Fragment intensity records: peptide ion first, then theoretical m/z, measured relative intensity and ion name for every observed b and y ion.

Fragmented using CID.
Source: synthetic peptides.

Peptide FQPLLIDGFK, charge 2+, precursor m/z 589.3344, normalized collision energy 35
276.134 32 b2
451.771 13 y8 2+
466.230 1 y4
579.314 2 y5
692.398 2 y6
902.535 100 y8

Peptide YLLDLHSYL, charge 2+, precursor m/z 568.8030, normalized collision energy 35
277.155 37 b2
295.165 2 y2
382.197 1 y3
390.239 6 b3
430.729 4 y7 2+
503.256 14 b8 2+
505.266 7 b4
519.256 6 y4
618.350 2 b5
632.340 9 y5
747.367 25 y6
755.409 5 b6
842.441 6 b7
860.451 100 y7
973.535 4 y8
1005.504 15 b8

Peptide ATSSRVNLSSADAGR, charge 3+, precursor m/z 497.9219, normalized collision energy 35
173.092 13 b2
288.640 9 y6 2+
303.178 13 y3
332.156 13 y7 2+
388.698 9 y8 2+
415.230 39 b8 2+
418.204 43 y4
458.746 52 b9 2+
489.242 48 y5
537.781 9 b11 2+
576.274 65 y6
595.294 9 b12 2+
602.326 4 b6
616.821 13 y12 2+
660.337 100 y13 2+
663.306 43 y7
716.369 13 b7
829.453 9 b8
916.485 4 b9

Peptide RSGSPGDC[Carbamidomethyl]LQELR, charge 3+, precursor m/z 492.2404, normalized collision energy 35
175.119 15 y1
243.127 2 b5 2+
244.140 3 b2
271.638 2 b6 2+
273.156 13 y4 2+
288.203 17 y2
301.162 1 b3
329.151 20 b7 2+
388.194 18 b4
409.167 30 b8 2+
409.713 29 y6 2+
417.246 44 y3
465.709 71 b9 2+
467.227 10 y7 2+
529.738 46 b10 2+
542.268 8 b6
544.264 11 y9 2+
545.304 100 y4
587.780 2 y10 2+
594.259 29 b11 2+
616.290 15 y11 2+
650.801 48 b12 2+
657.295 15 b7
658.388 30 y5
659.806 12 y12 2+
817.326 13 b8
818.419 13 y6
930.410 7 b9

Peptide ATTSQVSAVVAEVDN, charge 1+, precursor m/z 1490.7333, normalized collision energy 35
588.299 2 b6
646.304 4 y6
675.331 1 b7
745.373 9 y7
746.368 10 b8
816.410 6 y8
845.436 36 b9
903.442 9 y9
944.505 54 b10
1002.510 3 y10
1015.542 36 b11
1130.569 5 y11
1144.584 78 b12
1217.601 3 y12
1243.653 100 b13
1318.649 4 y13
1358.680 43 b14

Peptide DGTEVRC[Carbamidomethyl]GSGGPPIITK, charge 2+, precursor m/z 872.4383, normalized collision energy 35
361.245 5 y3
543.784 1 y11 2+
571.381 2 y5
587.251 2 b12 2+
621.835 2 y12 2+
635.778 4 b13 2+
658.315 4 b6
668.434 8 y6
671.369 20 y13 2+
692.320 7 b14 2+
725.456 2 y7
735.890 1 y14 2+
748.862 2 b15 2+
782.477 4 y8
786.414 2 y15 2+
799.386 4 b16 2+
814.925 100 y16 2+
818.346 4 b7
926.531 2 y10
962.400 4 b9
1019.421 4 b10
1076.443 14 b11
1086.561 4 y11
1173.495 2 b12
1242.662 2 y12
1383.632 11 b14
1496.716 14 b15
1597.764 4 b16

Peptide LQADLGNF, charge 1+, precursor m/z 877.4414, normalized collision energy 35
280.129 3 y2
313.187 3 b3
337.151 3 y3
428.214 23 b4
450.235 23 y4
541.298 63 b5
565.262 24 y5
598.320 53 b6
636.299 72 y6
712.362 100 b7
764.357 7 y7

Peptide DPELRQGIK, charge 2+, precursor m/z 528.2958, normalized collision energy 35
357.735 3 y6 2+
422.256 2 y7 2+
455.214 1 b4
470.782 100 y8 2+
601.378 1 y5
714.462 4 y6
909.479 3 b8

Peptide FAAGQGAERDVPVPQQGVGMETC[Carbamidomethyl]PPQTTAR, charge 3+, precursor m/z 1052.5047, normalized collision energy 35
385.711 1 y7 2+
448.251 1 y4
600.294 1 b12 2+
649.828 1 b13 2+
673.363 2 y6
770.416 30 y7
816.877 1 y15 2+
826.413 3 b16 2+
854.924 2 b17 2+
904.458 12 b18 2+
929.433 100 y17 2+
930.446 37 y8
932.969 2 b19 2+
978.967 1 y18 2+
998.489 6 b20 2+
1003.459 3 b10
1027.493 32 y19 2+
1031.494 6 y9
1077.028 3 y20 2+
1102.528 21 b11
1113.534 4 b22 2+
1160.536 5 y10
1193.549 19 b23 2+
1212.592 2 y22 2+
1277.113 2 y23 2+
1291.577 2 y11
1298.649 47 b13
1341.142 3 y25 2+
1348.598 11 y12
1354.631 2 b26 2+
1405.155 1 b27 2+
1447.667 1 y13
1491.198 2 b29 2+
1504.688 3 y14
1523.760 1 b15

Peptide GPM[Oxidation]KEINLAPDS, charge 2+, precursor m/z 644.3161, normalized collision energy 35
221.077 1 y2
318.130 60 y3
389.167 27 y4
430.212 4 b4
485.755 4 b9 2+
502.251 6 y5
534.281 2 b10 2+
559.254 3 b5
591.795 11 b11 2+
616.294 16 y6
672.339 12 b6
729.378 2 y7
786.381 7 b7
899.466 37 b8
970.503 100 b9
986.515 2 y9

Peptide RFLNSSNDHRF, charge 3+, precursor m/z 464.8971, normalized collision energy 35
166.086 8 y1
230.127 16 y3 2+
266.156 1 b4 2+
287.640 11 y4 2+
304.177 7 b2
309.672 4 b5 2+
322.187 19 y2
344.662 16 y5 2+
388.178 15 y6 2+
410.209 43 b7 2+
417.261 23 b3
431.694 7 y7 2+
459.246 100 y3
488.715 4 y8 2+
531.304 32 b4
536.252 5 b9 2+
545.257 4 y9 2+
574.273 20 y4
614.302 14 b10 2+
618.336 23 b5
688.316 31 y5
705.368 11 b6
775.348 5 y6
819.411 1 b7
934.438 8 b8

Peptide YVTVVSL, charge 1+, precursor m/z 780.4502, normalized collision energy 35
263.139 5 b2
318.202 2 y3
364.187 6 b3
417.271 10 y4
463.255 40 b4
518.318 11 y5
562.324 100 b5
649.356 38 b6

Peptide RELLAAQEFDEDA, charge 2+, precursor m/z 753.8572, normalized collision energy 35
286.151 3 b2
327.700 8 b6 2+
334.124 4 y3
391.730 6 b7 2+
399.235 12 b3
449.151 15 y4
456.251 7 b8 2+
512.319 55 b4
529.785 4 b9 2+
583.356 83 b5
587.299 18 b10 2+
596.220 26 y5
651.820 74 b11 2+
654.393 78 b6
709.333 100 b12 2+
725.262 55 y6
782.452 85 b7
853.321 37 y7
911.495 54 b8
924.358 45 y8
995.395 31 y9
1058.563 55 b9
1108.479 11 y10
1173.590 15 b10
1221.563 3 y11
1302.632 12 b11